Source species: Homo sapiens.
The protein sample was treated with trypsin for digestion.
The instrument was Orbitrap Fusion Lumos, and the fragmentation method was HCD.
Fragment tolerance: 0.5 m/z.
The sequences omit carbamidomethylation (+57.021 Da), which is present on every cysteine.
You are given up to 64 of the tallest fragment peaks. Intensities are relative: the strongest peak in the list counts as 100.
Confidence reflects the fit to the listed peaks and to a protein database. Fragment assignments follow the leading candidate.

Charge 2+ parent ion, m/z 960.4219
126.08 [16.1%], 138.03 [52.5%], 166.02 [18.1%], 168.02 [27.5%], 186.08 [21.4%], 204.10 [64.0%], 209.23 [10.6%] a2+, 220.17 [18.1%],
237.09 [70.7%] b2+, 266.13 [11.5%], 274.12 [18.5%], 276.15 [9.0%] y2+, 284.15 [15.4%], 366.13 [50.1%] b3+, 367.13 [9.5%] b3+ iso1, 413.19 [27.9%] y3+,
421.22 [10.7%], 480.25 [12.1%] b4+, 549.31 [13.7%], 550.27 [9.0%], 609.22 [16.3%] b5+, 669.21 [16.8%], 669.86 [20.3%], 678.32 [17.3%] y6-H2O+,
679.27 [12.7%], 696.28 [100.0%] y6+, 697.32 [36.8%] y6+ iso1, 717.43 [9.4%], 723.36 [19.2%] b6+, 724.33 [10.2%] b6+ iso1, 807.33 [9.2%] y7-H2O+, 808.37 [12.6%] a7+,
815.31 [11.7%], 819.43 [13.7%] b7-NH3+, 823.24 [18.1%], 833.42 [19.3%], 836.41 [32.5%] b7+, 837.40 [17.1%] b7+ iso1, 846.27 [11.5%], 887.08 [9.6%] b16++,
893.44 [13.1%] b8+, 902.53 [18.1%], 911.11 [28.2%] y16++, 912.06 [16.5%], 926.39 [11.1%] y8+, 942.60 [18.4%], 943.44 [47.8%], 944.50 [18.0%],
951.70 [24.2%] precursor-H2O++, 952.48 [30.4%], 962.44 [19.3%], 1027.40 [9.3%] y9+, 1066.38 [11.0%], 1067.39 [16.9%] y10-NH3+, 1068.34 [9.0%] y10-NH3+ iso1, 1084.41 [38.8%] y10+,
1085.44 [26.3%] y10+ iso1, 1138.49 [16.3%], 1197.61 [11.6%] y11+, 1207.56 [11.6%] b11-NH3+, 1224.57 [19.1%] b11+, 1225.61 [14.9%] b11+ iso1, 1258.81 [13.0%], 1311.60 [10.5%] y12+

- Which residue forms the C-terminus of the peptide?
  Glutamate (E).

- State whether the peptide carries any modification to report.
  No modifications to list.

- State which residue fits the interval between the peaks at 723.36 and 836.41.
  The spacing comes out at 113.05. That corresponds to leucine or isoleucine (L/I), residue mass 113.08.

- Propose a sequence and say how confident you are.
  1. VHENENIGTTEPGEHQE 99%

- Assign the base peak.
  It is y6+ at m/z 696.28: the last 6 residues (PGEHQE), charge 1+.

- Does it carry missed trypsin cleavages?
  No missed cleavages.

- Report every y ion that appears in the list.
  y2, y3, y6, y8, y9, y10, y11, y12 and y16.